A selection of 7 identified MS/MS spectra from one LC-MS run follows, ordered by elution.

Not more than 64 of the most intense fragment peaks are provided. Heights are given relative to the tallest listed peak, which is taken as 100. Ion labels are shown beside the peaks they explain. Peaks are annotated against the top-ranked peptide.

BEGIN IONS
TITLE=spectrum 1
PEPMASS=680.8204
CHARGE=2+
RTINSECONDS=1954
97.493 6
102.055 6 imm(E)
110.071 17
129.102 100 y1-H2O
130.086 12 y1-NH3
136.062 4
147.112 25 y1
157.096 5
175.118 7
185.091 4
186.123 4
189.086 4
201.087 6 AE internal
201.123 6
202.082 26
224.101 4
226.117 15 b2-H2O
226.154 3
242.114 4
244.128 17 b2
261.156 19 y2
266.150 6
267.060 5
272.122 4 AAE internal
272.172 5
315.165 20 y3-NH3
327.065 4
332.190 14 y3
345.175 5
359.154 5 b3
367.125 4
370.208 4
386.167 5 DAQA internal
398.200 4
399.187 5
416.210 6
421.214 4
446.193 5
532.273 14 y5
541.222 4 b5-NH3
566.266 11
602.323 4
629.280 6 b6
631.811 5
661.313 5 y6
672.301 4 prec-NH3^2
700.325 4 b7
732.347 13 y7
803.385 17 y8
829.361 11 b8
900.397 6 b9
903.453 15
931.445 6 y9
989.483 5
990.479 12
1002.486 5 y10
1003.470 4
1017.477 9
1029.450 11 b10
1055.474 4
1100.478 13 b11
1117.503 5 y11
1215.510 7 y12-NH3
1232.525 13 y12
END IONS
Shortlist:
1. KDDAQAAEAEANK 99%
Mods: none
Monoisotopic mass: 1359.6266 Da
Cleavages seen: 12 of 12
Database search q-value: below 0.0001
Observed mass: 1359.626 Da
Stretches of unproven order: none

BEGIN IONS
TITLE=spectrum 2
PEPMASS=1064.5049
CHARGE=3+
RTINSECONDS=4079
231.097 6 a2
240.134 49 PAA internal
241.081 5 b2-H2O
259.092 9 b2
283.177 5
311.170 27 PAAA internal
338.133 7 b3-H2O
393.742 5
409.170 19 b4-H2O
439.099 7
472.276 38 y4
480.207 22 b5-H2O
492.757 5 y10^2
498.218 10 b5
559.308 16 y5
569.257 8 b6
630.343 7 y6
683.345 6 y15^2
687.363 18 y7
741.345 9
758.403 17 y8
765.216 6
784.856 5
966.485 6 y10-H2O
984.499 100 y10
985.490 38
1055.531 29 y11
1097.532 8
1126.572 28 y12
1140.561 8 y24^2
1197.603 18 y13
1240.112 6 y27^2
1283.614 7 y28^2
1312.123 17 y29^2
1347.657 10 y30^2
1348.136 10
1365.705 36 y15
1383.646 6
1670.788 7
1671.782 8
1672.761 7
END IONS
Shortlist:
1. EEPAAAGSGAASPSAAEKDEPAAAAPEAGASPVEK 90%
Mods: none
Monoisotopic mass: 3190.4902 Da
Cleavages seen: 16 of 34
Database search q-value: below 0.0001
Observed mass: 3190.493 Da
Stretches of unproven order: P3-A5, G9-A11, S12-E20, P21-A22, P26-E27, P32-K35

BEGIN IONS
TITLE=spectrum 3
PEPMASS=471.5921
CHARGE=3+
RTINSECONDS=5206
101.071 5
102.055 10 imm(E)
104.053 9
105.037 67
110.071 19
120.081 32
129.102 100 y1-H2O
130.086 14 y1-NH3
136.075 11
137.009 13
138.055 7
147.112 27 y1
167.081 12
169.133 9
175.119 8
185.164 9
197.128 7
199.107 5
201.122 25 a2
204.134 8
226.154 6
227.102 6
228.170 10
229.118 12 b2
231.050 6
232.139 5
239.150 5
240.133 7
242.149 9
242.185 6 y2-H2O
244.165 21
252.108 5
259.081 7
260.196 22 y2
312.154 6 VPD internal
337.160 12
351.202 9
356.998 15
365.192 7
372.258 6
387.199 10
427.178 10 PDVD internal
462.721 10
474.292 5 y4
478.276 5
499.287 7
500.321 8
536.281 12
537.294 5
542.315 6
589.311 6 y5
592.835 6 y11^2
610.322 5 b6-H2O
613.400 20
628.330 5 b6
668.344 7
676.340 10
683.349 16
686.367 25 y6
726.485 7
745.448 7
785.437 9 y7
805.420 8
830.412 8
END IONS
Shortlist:
1. VEGDVKVPDVDIK 98%
Mods: none
Monoisotopic mass: 1411.7559 Da
Cleavages seen: 7 of 12
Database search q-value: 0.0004
Observed mass: 1411.754 Da
Stretches of unproven order: V1-E2, G3-K6, V10-D11
Probably co-isolated: VKTPEMIIQKPK, charge 3, m/z 471.28; its peaks: b2 228.170, y2 244.165, y3 372.258, y4 500.321, y5 613.400, y6 726.485

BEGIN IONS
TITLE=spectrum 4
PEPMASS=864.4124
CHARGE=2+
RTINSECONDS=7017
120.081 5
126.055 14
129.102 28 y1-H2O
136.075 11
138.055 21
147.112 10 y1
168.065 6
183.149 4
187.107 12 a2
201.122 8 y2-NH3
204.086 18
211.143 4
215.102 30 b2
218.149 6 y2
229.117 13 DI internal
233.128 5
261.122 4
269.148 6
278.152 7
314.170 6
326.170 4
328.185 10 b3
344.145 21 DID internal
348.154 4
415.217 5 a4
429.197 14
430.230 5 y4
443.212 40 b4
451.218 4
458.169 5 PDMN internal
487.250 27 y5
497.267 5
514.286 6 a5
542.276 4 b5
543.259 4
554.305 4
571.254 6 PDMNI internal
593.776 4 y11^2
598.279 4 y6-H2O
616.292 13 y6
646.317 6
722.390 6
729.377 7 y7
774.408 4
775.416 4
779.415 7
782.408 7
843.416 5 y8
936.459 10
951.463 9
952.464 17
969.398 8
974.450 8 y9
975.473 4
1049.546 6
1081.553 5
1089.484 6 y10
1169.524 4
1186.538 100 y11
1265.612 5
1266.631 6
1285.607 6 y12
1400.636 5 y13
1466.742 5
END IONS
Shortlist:
1. VDIDVPDMNIEGPDAK 99%
Mods: none
Monoisotopic mass: 1726.8084 Da
Cleavages seen: 13 of 15
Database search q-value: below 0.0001
Observed mass: 1726.810 Da
Stretches of unproven order: V1-D2, P13-D14
Probably co-isolated: YPSLGQKPGGSDFLMK, charge 2, m/z 862.94; its peaks: b2 261.122, y2 278.152, b3 348.154, b6 646.317, b7 774.408, y9 951.463

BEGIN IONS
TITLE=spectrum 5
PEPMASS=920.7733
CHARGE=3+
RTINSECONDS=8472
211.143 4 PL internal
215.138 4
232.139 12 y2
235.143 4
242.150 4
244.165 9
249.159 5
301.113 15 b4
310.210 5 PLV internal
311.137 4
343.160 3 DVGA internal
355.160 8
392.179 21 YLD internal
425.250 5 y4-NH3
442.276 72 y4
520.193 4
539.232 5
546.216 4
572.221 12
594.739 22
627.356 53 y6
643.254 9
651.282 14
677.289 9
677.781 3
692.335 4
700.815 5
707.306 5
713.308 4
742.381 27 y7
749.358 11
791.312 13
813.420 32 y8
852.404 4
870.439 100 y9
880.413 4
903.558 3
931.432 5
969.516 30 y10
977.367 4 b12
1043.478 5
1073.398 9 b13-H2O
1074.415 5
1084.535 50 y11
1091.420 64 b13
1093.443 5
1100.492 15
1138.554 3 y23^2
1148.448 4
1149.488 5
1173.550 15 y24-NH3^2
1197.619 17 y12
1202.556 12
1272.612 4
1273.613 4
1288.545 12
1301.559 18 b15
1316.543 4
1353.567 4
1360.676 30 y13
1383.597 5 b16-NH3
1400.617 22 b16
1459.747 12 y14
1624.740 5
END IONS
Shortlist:
1. GAGDPSSSSSSGNPLVYLDVGADGQPLGR 99%
Mods: none
Monoisotopic mass: 2759.2998 Da
Cleavages seen: 15 of 28
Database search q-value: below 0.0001
Observed mass: 2759.298 Da
Stretches of unproven order: G1-D4, P5-S6, S7-G12, P14-L15, G24-Q25, P26-L27, G28-R29

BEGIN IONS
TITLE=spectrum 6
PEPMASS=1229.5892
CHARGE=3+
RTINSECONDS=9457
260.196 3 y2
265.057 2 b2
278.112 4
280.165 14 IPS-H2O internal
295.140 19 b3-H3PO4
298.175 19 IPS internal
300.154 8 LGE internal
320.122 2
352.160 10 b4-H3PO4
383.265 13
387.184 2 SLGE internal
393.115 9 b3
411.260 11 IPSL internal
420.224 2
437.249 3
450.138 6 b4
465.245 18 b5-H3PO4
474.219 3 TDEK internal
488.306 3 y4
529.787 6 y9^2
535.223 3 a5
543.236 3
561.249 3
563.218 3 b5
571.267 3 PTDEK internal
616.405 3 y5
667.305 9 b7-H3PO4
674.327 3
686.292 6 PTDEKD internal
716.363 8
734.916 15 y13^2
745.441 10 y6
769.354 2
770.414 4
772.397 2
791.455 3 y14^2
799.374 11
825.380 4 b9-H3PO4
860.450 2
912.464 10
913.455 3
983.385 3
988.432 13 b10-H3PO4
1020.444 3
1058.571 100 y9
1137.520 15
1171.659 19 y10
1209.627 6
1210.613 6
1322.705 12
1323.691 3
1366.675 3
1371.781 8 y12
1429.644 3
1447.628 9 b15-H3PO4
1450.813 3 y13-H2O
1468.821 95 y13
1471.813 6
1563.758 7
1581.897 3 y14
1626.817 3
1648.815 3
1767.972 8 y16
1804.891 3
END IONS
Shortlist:
1. S(+79.97)PQGLSDTGYSSDGISSSLGEIPSLIPTDEKDILK 99%
Mods: phosphorylation on S1
Monoisotopic mass: 3685.7499 Da
Cleavages seen: 14 of 34
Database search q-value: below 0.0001
Observed mass: 3685.746 Da
Stretches of unproven order: S1-P2, S6-L19, G20-E21, S24-L25, P27-D29, D32-I33, L34-K35

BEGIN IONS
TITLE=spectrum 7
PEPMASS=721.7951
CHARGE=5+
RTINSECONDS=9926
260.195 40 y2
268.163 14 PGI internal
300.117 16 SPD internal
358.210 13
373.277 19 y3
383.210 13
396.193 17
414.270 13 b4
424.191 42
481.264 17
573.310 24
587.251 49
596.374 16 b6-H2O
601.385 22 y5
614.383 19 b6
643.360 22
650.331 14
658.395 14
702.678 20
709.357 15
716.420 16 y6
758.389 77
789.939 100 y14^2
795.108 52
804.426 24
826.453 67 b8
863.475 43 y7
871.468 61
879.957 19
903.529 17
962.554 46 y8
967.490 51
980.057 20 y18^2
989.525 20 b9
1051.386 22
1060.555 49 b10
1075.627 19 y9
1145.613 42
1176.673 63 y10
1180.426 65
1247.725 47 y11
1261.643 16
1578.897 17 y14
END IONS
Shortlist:
1. AKLTISPDYAYGATGHPGIIPPHATLVFDVELLK 90%
Mods: none
Monoisotopic mass: 3603.9341 Da
Cleavages seen: 16 of 33
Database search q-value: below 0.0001
Observed mass: 3603.939 Da
Stretches of unproven order: A1-T4, I5-S6, P7-D8, Y11-H16, P17-I20, P21-H23, V30-E31, L33-K34

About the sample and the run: The study's record names Macaca mulatta and Rattus norvegicus. Sample conditions: material: dorsolateral prefrontal cortex; time: 25.3 years of age; age group: aged; extract: heat-stable fraction, total lysate (unenriched). The proteins had been digested by trypsin. The data come from Q Exactive.